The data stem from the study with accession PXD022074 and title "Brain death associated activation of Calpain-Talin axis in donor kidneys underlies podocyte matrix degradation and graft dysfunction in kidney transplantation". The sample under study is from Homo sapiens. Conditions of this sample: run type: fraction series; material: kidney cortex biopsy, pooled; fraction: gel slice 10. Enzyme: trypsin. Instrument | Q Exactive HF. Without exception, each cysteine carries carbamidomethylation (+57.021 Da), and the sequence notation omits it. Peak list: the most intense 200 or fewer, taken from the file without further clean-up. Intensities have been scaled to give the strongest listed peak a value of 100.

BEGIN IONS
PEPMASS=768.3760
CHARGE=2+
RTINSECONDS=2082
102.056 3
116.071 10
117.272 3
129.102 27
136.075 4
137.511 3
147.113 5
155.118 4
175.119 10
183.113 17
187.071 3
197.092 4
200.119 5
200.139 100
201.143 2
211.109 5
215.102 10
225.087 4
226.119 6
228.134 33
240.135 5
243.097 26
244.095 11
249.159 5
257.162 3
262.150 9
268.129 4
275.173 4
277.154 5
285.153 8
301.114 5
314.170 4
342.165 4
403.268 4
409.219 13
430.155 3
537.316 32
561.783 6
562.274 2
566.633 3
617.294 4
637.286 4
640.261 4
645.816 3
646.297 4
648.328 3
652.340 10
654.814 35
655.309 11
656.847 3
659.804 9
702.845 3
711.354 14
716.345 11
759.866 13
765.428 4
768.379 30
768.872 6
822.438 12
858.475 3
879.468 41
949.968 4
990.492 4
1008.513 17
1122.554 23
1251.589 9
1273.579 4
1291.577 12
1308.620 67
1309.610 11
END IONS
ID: NIGENEGGIDKFSR (99%)
Modified residues: none
Calculated mass: 1534.7376 Da
Error: -0.1 ppm
Explained intensity: 69%
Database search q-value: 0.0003
Observed mass: 1534.737 Da
Peak identities:
* 175.119 = y1
* 262.150 = y2
* 409.219 = y3
* 537.316 = y4
* 652.340 = y5
* 765.428 = y6
* 822.438 = y7
* 879.468 = y8
* 1008.513 = y9
* 1122.554 = y10
* 561.783 = y10 2+
* 1251.589 = y11
* 1308.620 = y12
* 654.814 = y12 2+
* 711.354 = y13 2+
* 228.134 = b2
* 285.153 = b3
* 990.492 = y9-H2O
* 617.294 = y11-H2O 2+
* 1291.577 = y12-NH3
* 645.816 = y12-H2O 2+
* 646.297 = y12-NH3 2+
* 702.845 = y13-NH3 2+
* 211.109 = b2-NH3
* 268.129 = b3-NH3
* 640.261 = b6-NH3
* 200.139 = a2
* 257.162 = a3
* 759.866 = precursor-NH3 2+
* 768.379 = precursor 2+
* 187.071 = int GE
* 301.114 = int GEN
* 430.155 = int GENE
* 102.056 = imm(E)
* 201.143 = a2 iso1